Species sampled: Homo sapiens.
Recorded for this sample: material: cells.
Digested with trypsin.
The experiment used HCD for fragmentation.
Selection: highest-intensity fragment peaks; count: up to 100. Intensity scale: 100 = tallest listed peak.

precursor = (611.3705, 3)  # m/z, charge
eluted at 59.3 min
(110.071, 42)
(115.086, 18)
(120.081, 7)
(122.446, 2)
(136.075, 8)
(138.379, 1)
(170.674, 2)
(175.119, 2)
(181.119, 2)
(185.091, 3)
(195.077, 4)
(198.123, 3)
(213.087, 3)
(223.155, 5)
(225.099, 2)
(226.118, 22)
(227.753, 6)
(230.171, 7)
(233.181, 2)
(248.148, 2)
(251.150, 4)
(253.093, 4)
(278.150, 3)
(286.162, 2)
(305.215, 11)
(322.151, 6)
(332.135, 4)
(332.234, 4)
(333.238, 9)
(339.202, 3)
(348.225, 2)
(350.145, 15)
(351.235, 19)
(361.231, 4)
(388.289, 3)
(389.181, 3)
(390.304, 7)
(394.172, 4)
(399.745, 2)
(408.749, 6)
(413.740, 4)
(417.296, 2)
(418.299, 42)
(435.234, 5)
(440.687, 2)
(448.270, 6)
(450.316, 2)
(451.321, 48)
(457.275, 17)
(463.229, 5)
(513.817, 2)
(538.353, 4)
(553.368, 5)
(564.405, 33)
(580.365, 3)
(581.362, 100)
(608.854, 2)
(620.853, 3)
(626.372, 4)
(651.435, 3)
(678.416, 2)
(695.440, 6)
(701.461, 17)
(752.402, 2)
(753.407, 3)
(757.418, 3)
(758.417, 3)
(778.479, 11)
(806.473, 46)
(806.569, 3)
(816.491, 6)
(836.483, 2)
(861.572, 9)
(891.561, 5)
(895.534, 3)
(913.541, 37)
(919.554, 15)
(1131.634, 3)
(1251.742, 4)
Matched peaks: y1 +K(+304.21) 451.321 | y2 +L 564.405 | y3 +H 701.461 | y3++ 351.235 | y4 +D 816.491 | y4++ 408.749 | y5 +P 913.541 | y5++ 457.275 | y6++ +I 513.817 | y8 +PQ 1251.742 | y8++ 626.372 | b1 +(+304.21)-I 418.299 | b2 +Y 581.362 | b3 +P 678.416 | b4 +Q 806.473 | b5 +I 919.554 | b7 +PD 1131.634 | y4-H2O++ 399.745 | y5-H2O 895.534 | y5-H2O++ 448.270 | a1 390.304 | a2 553.368 | a4 778.479 | a5 891.561 | PD-CO internal 185.091 | PQ-CO internal 198.123 | PD internal 213.087 | HL-CO internal 223.155 | DH-CO internal 225.099 | PQ internal 226.118 | HL internal 251.150 | DH internal 253.093 | PQI internal 339.202 | PDH internal 350.145 | YPQ internal 389.181 | IPDH internal 463.229 | immonium H 110.071 | immonium Y 136.075 | whole tag 305.215
ID: (+304.21)-IYPQIPDHLK(+304.21), 0.99
PTMs: a TMTpro tag on the N-terminus and a TMTpro tag on K10; Molecular formula: C74[13C]14H140N16[15N]4O21; Calculated monoisotopic mass: 1831.0853 Da; Error: +2.4 ppm; Intensity explained: 79%; Protein match: Squalene monooxygenase (SQLE, Q14534); Residues: 364-373; Observed mass: 1831.090 Da